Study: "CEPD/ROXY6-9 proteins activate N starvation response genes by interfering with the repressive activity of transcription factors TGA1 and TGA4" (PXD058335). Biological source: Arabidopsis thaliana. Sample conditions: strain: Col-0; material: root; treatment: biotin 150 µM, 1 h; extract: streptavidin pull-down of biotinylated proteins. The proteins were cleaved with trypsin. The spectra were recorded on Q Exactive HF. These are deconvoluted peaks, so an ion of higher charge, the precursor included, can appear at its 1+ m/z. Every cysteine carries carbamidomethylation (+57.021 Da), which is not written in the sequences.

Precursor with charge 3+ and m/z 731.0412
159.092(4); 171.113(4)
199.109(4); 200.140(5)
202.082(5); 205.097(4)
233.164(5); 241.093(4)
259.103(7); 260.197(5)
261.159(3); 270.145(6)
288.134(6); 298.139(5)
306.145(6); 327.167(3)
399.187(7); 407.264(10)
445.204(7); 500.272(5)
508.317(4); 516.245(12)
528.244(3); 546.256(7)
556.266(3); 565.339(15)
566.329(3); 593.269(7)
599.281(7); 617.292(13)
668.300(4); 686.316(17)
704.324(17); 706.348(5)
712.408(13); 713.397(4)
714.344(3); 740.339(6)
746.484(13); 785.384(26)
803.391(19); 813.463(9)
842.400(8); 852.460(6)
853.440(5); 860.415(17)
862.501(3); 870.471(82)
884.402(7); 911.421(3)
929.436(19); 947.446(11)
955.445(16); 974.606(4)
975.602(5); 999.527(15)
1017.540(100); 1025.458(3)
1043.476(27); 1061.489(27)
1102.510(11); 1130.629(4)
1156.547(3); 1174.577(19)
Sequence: TPAEFASVGSNIFGTFGTFLK, 0.98
Theoretical neutral mass: 2190.0997 Da; Matched intensity: 82%; Bond coverage: 17 of 20; From protein: Glutathione S-transferase DHAR1, mitochondrial (DHAR1, Q9FWR4); Residues the ladder does not order: T1-P2, G14-T15, L20-K21
Matched peaks:
159.092(4) <unknown>; 171.113(4) <a2>
199.109(4) <b2>; 200.140(5) <unknown>
202.082(5) <internal SN>; 205.097(4) <internal FG>
233.164(5) <internal IF-CO>; 241.093(4) <internal GSN-H2O>
259.103(7) <internal GSN>; 260.197(5) <y2>
261.159(3) <internal IF>; 270.145(6) <b3>
288.134(6) <internal FAS-H2O>; 298.139(5) <internal PAE>
306.145(6) <internal FAS>; 327.167(3) <unknown>
399.187(7) <b4>; 407.264(10) <y3>
445.204(7) <unknown>; 500.272(5) <y9-H2O++>
508.317(4) <y4>; 516.245(12) <internal PAEFA>
528.244(3) <b5-H2O>; 546.256(7) <b5>
556.266(3) <unknown>; 565.339(15) <y5>
566.329(3) <unknown>; 593.269(7) <unknown>
599.281(7) <b6-H2O>; 617.292(13) <b6>
668.300(4) <unknown>; 686.316(17) <b7-H2O>
704.324(17) <b7>; 706.348(5) <unknown>
712.408(13) <y6>; 713.397(4) <unknown>
714.344(3) <unknown>; 740.339(6) <unknown>
746.484(13) <unknown>; 785.384(26) <b8-H2O>
803.391(19) <b8>; 813.463(9) <unknown>
842.400(8) <b9-H2O>; 852.460(6) <y8-H2O>
853.440(5) <y8-NH3>; 860.415(17) <b9>
862.501(3) <unknown>; 870.471(82) <y8>
884.402(7) <unknown>; 911.421(3) <unknown>
929.436(19) <b10-H2O>; 947.446(11) <b10>
955.445(16) <unknown>; 974.606(4) <unknown>
975.602(5) <unknown>; 999.527(15) <y9-H2O>
1017.540(100) <y9>; 1025.458(3) <unknown>
1043.476(27) <b11-H2O>; 1061.489(27) <b11>
1102.510(11) <unknown>; 1130.629(4) <y10>
1156.547(3) <unknown>; 1174.577(19) <b12>